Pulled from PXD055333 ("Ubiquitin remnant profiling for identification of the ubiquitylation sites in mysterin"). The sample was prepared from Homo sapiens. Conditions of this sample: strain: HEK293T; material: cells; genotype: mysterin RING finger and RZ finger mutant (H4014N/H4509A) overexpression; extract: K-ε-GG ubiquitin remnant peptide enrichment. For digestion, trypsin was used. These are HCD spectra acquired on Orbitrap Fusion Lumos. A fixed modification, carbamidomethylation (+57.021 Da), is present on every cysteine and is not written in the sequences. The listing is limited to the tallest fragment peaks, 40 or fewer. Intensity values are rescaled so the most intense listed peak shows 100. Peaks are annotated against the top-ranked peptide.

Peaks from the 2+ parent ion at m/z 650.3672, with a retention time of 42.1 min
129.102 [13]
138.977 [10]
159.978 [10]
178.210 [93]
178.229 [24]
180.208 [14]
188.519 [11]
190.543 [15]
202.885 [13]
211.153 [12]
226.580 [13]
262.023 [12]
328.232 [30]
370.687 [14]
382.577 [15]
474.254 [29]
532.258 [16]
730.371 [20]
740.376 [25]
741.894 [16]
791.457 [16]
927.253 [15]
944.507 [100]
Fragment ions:
474.254	y4
730.371	y7
944.507	y9
129.102	y1-18
328.232	a2
Peptide: K[GG]ITIGQAPTEK [very likely, 90%]
Modifications: a diglycine remnant of ubiquitin on K1 | Formula: C56H98N16O19 | Intensity explained: 36% | Bonds covered: 3 of 10 | Organism: Homo sapiens